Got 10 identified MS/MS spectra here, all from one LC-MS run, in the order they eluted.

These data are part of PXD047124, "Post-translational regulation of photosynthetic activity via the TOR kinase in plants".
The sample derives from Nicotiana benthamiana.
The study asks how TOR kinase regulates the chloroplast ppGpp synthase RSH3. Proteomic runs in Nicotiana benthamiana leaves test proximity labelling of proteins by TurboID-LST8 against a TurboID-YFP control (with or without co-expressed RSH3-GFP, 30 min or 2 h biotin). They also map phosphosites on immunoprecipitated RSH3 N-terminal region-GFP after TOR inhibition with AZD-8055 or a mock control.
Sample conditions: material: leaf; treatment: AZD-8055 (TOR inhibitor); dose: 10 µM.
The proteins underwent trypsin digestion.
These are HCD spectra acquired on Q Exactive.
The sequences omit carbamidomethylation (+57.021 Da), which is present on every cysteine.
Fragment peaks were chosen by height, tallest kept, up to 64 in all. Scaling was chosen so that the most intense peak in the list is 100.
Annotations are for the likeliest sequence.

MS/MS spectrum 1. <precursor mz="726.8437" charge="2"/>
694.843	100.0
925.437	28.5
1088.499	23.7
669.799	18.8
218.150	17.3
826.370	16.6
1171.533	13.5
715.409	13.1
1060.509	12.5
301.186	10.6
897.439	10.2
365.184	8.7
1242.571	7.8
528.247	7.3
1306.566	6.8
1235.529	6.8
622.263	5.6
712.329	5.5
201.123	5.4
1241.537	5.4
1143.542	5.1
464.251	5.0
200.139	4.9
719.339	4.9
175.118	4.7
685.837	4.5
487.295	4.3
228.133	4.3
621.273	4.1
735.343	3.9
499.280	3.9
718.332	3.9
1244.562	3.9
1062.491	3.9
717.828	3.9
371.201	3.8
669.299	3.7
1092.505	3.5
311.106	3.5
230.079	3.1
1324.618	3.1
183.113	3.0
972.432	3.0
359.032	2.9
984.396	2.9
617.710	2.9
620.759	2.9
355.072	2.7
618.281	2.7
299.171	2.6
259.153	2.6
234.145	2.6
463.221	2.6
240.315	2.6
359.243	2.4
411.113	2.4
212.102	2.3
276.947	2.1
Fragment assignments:
- p-64(2+), 694.843
- b8, 925.437
- b9, 1088.499
- y2, 218.150
- b7, 826.370
- b10-64, 1171.533
- a9, 1060.509
- y3-64, 301.186
- a8, 897.439
- y3, 365.184
- b11-64, 1242.571
- y4, 528.247
- b11, 1306.566
- b10, 1235.529
- b6, 712.329
- y2-17, 201.123
- y4-64, 464.251
- y2-18, 200.139
- p-17(2+), 718.332
- p-18(2+), 717.828
- b8(2+), 463.221
Peptide candidates:
#1 (ac)-ASPREENVYM(ox)AK	99%
Molecular formula: C61H97N17O22S | Bond coverage: 6 of 11 | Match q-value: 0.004

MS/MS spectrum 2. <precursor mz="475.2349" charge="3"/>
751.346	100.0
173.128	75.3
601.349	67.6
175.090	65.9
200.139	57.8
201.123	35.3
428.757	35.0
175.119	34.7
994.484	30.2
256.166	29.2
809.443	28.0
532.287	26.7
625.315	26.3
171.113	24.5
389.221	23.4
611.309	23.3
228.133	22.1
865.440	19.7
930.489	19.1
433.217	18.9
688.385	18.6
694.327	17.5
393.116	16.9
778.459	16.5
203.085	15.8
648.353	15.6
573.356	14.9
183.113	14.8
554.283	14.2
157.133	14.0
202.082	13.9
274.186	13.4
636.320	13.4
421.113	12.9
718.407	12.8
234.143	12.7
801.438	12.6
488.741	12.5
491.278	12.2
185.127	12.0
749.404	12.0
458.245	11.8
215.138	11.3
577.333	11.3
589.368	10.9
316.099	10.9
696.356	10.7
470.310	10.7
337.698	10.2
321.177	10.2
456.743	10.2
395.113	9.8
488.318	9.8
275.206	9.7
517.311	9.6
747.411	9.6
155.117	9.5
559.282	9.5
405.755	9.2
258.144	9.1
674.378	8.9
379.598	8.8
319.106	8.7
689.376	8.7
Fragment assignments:
- a2, 175.090
- y8, 994.484
- y10(2+), 611.309
- y7, 865.440
- y8-64, 930.489
- b2, 203.085
- y9(2+), 554.283
- y6, 718.407
- y7-64, 801.438
- y8-18(2+), 488.741
- y5, 589.368
- y2, 275.206
Peptide candidates:
#1 AMNLEM(ox)ESNLKK	99%
Molecular formula: C58H102N16O21S2 | Bond coverage: 7 of 11 | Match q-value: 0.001

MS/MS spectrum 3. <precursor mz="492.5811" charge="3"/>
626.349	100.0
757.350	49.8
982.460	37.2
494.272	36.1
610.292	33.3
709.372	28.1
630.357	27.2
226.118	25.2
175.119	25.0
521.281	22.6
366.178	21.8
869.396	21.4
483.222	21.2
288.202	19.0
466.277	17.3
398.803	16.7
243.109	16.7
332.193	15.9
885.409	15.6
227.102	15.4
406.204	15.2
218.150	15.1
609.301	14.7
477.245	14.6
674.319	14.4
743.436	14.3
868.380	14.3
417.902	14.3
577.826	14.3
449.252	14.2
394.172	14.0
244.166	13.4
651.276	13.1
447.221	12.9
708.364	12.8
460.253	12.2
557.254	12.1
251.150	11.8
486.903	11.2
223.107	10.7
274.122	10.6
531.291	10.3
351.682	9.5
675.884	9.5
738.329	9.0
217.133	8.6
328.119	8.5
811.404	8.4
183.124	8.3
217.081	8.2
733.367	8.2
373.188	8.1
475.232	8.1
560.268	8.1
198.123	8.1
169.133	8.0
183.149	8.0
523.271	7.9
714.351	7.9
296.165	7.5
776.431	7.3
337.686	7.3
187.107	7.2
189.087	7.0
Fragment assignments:
- y6, 757.350
- y8, 982.460
- b4, 494.272
- b2-18, 226.118
- int. DIH, 366.178
- y8-17(2+), 483.222
- a4, 466.277
- y3, 332.193
- y7, 885.409
- b2-17, 227.102
- y2, 218.150
- b4-17, 477.245
- y11(2+), 674.319
- y7-17, 868.380
- int. PQFYD, 651.276
- y4, 447.221
- p-17(3+), 486.903
- b6-17(2+), 351.682
- int. PQF, 373.188
- y9(2+), 560.268
- b5(2+), 296.165
Peptide candidates:
#1 KDIHPQFYDNAK	99%
Molecular formula: C67H98N18O20 | Bond coverage: 8 of 11 | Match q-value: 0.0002

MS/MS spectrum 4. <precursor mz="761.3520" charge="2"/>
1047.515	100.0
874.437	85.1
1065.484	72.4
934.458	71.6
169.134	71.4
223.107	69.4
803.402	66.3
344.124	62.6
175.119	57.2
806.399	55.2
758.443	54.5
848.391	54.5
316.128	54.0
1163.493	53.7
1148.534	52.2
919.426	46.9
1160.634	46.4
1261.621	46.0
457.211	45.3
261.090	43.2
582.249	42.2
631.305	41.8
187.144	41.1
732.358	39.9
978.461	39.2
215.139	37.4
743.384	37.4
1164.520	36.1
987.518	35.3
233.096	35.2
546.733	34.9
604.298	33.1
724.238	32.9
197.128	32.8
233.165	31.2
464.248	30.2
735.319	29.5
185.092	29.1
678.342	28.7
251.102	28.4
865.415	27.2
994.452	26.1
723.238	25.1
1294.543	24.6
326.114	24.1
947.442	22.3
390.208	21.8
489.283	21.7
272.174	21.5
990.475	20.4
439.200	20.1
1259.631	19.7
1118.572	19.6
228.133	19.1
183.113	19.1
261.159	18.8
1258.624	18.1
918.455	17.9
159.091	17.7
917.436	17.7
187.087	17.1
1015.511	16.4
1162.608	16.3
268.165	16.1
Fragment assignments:
- y1, 175.119
- y7, 848.391
- y11, 1148.534
- y8, 919.426
- y12, 1261.621
- b4-18, 457.211
- b2, 261.090
- y12(2+), 631.305
- a2, 233.096
- y6, 735.319
- y9, 990.475
- b9, 918.455
Peptide candidates:
#1 EMLTGAALMDEANR	99%
Molecular formula: C61H104N18O23S2 | Bond coverage: 8 of 13 | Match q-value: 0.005

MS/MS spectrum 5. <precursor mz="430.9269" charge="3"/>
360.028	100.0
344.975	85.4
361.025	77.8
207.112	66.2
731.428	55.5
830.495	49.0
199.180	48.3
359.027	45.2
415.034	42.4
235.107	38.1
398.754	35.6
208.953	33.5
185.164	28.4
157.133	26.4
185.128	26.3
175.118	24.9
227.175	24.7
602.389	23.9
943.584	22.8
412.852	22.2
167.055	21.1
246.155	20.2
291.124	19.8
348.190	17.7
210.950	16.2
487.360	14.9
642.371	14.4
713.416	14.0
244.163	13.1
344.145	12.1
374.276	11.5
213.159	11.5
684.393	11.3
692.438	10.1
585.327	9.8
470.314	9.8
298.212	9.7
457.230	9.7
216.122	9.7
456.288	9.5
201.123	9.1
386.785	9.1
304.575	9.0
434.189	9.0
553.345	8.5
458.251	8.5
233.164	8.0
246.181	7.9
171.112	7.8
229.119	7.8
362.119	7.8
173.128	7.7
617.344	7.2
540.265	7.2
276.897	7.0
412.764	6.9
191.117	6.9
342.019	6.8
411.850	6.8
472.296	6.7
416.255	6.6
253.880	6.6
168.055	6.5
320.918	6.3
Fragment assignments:
- a2, 207.112
- y6, 731.428
- y7, 830.495
- b2, 235.107
- y5, 602.389
- y8, 943.584
- b3, 348.190
- y4, 487.360
- y6-18, 713.416
- int. VED, 344.145
- y3, 374.276
- int. ALL, 298.212
- int. LVED, 457.230
- y2, 246.181
- y8(2+), 472.296
Peptide candidates:
#1 YALLVEDLKVK	99%
Molecular formula: C61H103N13O17 | Bond coverage: 8 of 10 | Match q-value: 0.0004

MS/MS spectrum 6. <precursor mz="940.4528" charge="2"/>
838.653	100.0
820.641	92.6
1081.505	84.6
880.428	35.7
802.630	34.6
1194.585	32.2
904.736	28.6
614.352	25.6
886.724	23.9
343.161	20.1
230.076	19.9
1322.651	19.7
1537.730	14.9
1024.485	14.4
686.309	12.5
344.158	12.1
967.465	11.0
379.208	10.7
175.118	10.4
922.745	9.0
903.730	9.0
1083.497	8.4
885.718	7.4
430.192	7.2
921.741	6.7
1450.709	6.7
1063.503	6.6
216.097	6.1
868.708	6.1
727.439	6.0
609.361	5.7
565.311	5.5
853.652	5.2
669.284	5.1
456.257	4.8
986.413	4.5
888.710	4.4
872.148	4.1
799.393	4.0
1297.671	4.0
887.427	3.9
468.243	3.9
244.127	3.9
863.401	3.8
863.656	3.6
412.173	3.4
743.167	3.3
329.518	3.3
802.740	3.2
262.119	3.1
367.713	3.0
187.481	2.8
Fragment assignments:
- y11, 1081.505
- y8, 880.428
- y12, 1194.585
- b3, 343.161
- b2, 230.076
- y13, 1322.651
- y15, 1537.730
- y10, 1024.485
- b6, 686.309
- int. SQQ, 344.158
- y9, 967.465
- y3, 379.208
- y1, 175.118
- b4, 430.192
- y14, 1450.709
- y11-18, 1063.503
- int. SQ, 216.097
- y5, 565.311
- b6-17, 669.284
- b7, 799.393
- int. SVG, 244.127
- y8-17, 863.401
Peptide candidates:
#1 NDISQQIGGSPMSSVGFR	99%
Molecular formula: C78H126N24O28S | Bond coverage: 12 of 17 | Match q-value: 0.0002

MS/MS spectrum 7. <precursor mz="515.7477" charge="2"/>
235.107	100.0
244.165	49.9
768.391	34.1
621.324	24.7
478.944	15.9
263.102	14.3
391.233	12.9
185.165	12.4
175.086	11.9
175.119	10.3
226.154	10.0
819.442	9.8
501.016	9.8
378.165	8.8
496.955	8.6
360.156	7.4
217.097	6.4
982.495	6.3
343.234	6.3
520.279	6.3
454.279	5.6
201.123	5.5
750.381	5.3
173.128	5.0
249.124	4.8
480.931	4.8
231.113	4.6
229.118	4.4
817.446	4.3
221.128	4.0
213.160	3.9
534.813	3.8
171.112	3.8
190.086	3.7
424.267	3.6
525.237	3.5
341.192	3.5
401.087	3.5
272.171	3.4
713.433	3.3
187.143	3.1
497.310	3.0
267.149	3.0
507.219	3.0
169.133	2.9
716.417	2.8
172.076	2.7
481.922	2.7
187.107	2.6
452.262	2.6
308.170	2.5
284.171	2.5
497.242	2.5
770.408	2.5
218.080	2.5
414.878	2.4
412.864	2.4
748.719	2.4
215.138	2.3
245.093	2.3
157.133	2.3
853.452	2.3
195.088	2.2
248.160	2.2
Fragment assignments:
- a2, 235.107
- y2, 244.165
- y6, 768.391
- y5, 621.324
- b2, 263.102
- y3, 391.233
- y2-18, 226.154
- int. FTE, 378.165
- int. FTE-18, 360.156
- y4, 520.279
- y6-18, 750.381
- int. FT, 249.124
- int. FT-18, 231.113
- int. FT-28, 221.128
- int. FFTE, 525.237
- b2-18, 245.093
Peptide candidates:
#1 DFFTEFPK	98%
Molecular formula: C51H67N9O14 | Bond coverage: 5 of 7 | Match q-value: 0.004

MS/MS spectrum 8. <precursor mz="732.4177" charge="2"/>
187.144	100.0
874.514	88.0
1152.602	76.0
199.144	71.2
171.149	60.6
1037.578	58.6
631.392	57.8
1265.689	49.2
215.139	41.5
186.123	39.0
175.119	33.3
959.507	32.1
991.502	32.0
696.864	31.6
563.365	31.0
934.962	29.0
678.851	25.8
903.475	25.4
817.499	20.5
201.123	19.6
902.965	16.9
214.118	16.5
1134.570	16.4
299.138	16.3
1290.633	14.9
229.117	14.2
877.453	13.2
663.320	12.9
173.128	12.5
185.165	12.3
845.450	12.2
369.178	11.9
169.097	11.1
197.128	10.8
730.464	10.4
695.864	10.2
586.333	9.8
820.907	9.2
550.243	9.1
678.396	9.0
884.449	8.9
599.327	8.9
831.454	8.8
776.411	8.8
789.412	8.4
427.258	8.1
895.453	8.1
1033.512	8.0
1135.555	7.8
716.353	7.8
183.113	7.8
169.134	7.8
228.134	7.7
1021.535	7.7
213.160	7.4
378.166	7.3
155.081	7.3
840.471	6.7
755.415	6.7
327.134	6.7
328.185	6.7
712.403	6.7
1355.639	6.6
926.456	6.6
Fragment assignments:
- y8, 874.514
- y10, 1152.602
- b2, 199.144
- a2, 171.149
- y9, 1037.578
- y5, 631.392
- y11, 1265.689
- y1, 175.119
- y7, 817.499
- y6, 730.464
- b4, 427.258
- b7-18, 716.353
- int. VID, 328.185
Peptide candidates:
#1 VVIDYGSVPIFVR	99%
Molecular formula: C70H110N16O18 | Bond coverage: 8 of 12 | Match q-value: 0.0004

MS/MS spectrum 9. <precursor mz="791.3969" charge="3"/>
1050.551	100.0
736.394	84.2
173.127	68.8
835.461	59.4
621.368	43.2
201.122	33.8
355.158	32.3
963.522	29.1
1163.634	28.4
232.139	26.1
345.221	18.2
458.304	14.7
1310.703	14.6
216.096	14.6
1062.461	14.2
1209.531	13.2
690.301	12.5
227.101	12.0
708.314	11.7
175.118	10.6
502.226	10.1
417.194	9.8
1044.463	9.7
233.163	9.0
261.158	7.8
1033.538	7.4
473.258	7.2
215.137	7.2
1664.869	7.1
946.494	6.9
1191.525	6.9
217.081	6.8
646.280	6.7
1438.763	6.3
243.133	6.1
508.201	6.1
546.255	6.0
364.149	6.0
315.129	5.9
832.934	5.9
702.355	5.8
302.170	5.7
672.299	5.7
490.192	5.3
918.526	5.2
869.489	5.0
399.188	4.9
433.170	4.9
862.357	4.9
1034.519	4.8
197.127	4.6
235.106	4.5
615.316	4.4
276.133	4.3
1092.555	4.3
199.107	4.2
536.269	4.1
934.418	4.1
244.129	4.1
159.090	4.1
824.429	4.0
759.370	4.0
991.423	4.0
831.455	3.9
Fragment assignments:
- y9, 1050.551
- y6, 736.394
- a2, 173.127
- y7, 835.461
- y5, 621.368
- b2, 201.122
- int. PEQ, 355.158
- y8, 963.522
- y10, 1163.634
- y2, 232.139
- y3, 345.221
- y4, 458.304
- y11, 1310.703
- int. SQ, 216.096
- b10, 1062.461
- b11, 1209.531
- b7-18, 690.301
- int. PE, 227.101
- b7, 708.314
- y1, 175.118
- int. PEQF, 502.226
- b4, 417.194
- b10-18, 1044.463
- int. FL-28, 233.163
- int. FL, 261.158
- y9-17, 1033.538
- y8-18(2+), 473.258
- int. IT, 215.137
- y14, 1664.869
- y8-17, 946.494
- b11-18, 1191.525
- int. TD, 217.081
- y12, 1438.763
- b5-18, 546.255
- int. TDF, 364.149
- y14(2+), 832.934
- b3, 302.170
- b4-18, 399.188
- int. IT-18, 197.127
- int. QF, 276.133
- int. PE-28, 199.107
- b9, 934.418
- y14-17(2+), 824.429
Peptide candidates:
#1 SITDFGSPEQFLSQVDYLLGR	99%
Molecular formula: C107H162N26O35 | Bond coverage: 16 of 20 | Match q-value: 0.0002

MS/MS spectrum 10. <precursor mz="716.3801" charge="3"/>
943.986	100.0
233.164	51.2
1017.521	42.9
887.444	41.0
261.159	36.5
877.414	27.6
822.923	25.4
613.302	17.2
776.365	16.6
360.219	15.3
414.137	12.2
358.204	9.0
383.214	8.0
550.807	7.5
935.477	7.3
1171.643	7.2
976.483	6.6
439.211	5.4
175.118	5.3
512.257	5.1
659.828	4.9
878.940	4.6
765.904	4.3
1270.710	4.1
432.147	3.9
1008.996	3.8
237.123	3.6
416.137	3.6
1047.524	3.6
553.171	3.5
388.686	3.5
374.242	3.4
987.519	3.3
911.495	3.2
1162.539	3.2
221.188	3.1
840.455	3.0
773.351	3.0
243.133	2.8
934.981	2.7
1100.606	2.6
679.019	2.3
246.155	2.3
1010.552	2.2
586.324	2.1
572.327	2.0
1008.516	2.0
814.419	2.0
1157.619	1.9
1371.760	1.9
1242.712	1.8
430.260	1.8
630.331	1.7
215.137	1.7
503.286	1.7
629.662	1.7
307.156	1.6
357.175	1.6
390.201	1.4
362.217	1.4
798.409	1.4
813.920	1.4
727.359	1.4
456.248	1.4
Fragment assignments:
- y16(2+), 943.986
- a2, 233.164
- y17(2+), 1017.521
- y15(2+), 887.444
- b2, 261.159
- y7, 877.414
- y14(2+), 822.923
- y5, 613.302
- y6, 776.365
- y3, 383.214
- b9(2+), 550.807
- y16-17(2+), 935.477
- b10, 1171.643
- y8, 976.483
- y7(2+), 439.211
- y1, 175.118
- y4, 512.257
- y11(2+), 659.828
- y13(2+), 765.904
- b11, 1270.710
- y9, 1047.524
- y6(2+), 388.686
- b3, 374.242
- y10, 1162.539
- int. LE, 243.133
- y16-18(2+), 934.981
- b9, 1100.606
- y2, 246.155
- b10(2+), 586.324
- y17-18(2+), 1008.516
- y14-18(2+) iso1, 814.419
- b12, 1371.760
- a11, 1242.712
- int. LE-28, 215.137
- b4, 503.286
- y16(3+), 629.662
- y5(2+), 307.156
- int. LEN, 357.175
- int. FLE, 390.201
- y14-18(2+), 813.920
Peptide candidates:
#1 IFLENVIRDAVTYTEHAR	99%
Molecular formula: C96H151N27O29 | Bond coverage: 16 of 17 | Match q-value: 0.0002